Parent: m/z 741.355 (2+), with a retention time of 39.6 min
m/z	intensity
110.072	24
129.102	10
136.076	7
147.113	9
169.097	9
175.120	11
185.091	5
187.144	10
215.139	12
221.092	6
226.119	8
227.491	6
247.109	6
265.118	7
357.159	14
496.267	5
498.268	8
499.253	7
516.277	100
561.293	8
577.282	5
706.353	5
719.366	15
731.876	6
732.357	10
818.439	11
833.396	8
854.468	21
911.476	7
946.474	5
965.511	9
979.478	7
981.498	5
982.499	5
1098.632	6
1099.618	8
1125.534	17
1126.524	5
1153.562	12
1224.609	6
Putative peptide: C[Carbamidomethyl]PVC[Carbamidomethyl]FVGTITGDR
Confidence in the match: 0.90
Modifications: carbamidomethylation on C1 and carbamidomethylation on C4
Elemental formula: C62H100N18O20S2
Matched intensity: 20%
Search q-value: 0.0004
Taxon: Bos taurus
Residues the ladder does not order: C1-P2, G7-T8, I9-D12
Matched peaks: 175.120: y1; 561.293: y5; 719.366: y7; 818.439: y8; 965.511: y9; 1125.534: y10; 1224.609: y11; 357.159: b3

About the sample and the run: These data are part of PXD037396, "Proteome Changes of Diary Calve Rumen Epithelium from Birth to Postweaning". The material is from Bos taurus. Experimental condition: strain: Holstein; material: rumen epithelium. Digestion: trypsin. The spectra come from Q Exactive HF, and fragmentation was by HCD.